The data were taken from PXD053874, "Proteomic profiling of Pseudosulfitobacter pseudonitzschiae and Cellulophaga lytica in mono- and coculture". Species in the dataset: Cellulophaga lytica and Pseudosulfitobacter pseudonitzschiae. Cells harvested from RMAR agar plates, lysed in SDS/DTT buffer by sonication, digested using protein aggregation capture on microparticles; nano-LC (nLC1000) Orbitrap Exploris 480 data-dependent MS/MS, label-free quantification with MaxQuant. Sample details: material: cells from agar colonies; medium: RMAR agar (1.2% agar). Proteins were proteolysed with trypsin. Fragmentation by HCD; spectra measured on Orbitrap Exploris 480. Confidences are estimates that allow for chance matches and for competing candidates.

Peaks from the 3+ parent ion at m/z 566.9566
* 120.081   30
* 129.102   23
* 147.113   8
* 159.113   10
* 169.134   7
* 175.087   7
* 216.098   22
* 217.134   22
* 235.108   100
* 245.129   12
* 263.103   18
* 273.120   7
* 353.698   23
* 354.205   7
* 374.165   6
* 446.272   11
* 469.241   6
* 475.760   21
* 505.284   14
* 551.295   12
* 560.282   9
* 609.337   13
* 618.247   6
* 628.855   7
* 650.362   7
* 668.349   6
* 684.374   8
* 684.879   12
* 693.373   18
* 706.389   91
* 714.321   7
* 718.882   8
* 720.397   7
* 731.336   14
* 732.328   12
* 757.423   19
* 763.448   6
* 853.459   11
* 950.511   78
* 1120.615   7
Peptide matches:
#1 DFTNTGLPFPYGNKK - 0.99
Theoretical neutral mass: 1697.8413 Da
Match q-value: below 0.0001
Measured neutral mass: 1697.848 Da
Stretches of unproven order: D1-F2, T3-T5, G6-L7, G12-K14
Peak assignments: 235.108 (a2); 706.389 (y6); 950.511 (y8); 120.081 (immonium F); 129.102 (y1-H2O); 353.698 (y6++); 217.134 (internal PF-CO); 216.098 (internal TN); 475.760 (y8++); 263.103 (b2); 731.336 (b7-H2O); 609.337 (y5); 245.129 (internal PF); 732.328 (b7-NH3); 446.272 (y4); 853.459 (y7); 560.282 (internal PYGNK); 147.113 (y1); 718.882 (y13++); 1120.615 (y10); 273.120 (internal NTG); 374.165 (internal TNTG); 618.247 (b6-H2O)